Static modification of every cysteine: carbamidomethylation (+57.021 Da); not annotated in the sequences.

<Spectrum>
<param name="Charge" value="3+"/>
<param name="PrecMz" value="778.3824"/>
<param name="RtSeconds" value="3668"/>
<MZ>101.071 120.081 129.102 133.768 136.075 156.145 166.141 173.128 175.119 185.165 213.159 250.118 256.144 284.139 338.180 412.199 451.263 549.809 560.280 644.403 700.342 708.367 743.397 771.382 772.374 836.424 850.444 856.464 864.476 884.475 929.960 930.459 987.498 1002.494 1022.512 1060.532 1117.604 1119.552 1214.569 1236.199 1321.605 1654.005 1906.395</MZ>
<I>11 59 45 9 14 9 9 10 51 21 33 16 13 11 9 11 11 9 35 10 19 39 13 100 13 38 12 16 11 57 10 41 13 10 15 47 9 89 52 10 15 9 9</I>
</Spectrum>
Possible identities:
  [Acetyl]-IREGMAALQSDPWQQELYR, probability 0.70
Ions assigned: 771.382 -> b7, 1119.552 -> y8, 884.475 -> b8, 1214.569 -> b11, 175.119 -> y1, 708.367 -> y5, 836.424 -> y6, 560.280 -> y8²⁺, 700.342 -> b6, 856.464 -> a8, 1321.605 -> y10, 1022.512 -> y7, 136.075 -> imm(Y), 256.144 -> int PW-CO, 772.374 -> parent-H2O³⁺, 101.071 -> imm(Q), 451.263 -> y3, 412.199 -> int PWQ, 284.139 -> int PW, 338.180 -> y2

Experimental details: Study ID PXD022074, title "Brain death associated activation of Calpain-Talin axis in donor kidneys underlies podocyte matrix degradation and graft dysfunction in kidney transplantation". Species: Homo sapiens. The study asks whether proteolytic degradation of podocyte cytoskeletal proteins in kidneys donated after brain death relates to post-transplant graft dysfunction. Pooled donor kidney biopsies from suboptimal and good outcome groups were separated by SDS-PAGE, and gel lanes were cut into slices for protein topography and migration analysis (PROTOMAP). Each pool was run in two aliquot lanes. Enzymatic digestion was performed using trypsin. Run on Q Exactive HF.